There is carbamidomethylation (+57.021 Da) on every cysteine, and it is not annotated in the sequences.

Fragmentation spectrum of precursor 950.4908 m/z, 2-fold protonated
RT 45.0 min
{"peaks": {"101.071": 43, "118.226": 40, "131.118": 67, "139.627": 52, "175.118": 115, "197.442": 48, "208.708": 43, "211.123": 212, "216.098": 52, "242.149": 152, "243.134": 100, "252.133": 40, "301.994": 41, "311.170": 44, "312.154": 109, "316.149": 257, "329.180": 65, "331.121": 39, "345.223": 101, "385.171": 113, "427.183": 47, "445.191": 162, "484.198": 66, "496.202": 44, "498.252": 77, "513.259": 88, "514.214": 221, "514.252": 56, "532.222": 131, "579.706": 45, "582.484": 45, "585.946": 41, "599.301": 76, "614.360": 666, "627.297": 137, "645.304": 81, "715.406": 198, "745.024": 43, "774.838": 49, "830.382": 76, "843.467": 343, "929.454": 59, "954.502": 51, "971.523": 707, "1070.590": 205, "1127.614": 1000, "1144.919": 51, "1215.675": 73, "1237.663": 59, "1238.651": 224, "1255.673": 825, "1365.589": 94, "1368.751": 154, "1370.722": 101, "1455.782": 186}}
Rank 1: SDLESIQGVQQTPATAVR
Match confidence: 0.99
Elemental formula: C79H134N24O30
Intensity explained: 78%
Bond coverage: 12 of 17
Protein match: Arfaptin-2-like isoform X1 (LOC116286661, A0A6P8H8K2)
Position in protein: 270-287
Observed mass: 1898.967 Da
Order not fixed by the main ion series: S1-L3, P13-T15, A16-V17
Labelled peaks: y1 = 175.118, y3 = 345.223, y6 = 614.360, y7 = 715.406, y8 = 843.467, y9 = 971.523, y10 = 1070.590, y11 = 1127.614, y12 = 1255.673, y13 = 1368.751, y14 = 1455.782, b3 = 316.149, b4 = 445.191, b5 = 532.222, b6 = 645.304, b8 = 830.382, b9 = 929.454, y9-17 = 954.502, y12-18 = 1237.663, y12-17 = 1238.651, b4-18 = 427.183, b5-18 = 514.214, b6-18 = 627.297, internal-IQ = 242.149, internal-LE = 243.134, internal-SIQ-18 = 311.170, internal-SIQ = 329.180, immonium Q = 101.071

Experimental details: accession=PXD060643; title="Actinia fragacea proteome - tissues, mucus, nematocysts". The biological material was derived from Actinia fragacea. Conditions of this sample: material: nematocysts; extract: SDT buffer protein extract, trypsin digest. Proteins were proteolysed with trypsin. The mass spectrometer was Q Exactive HF.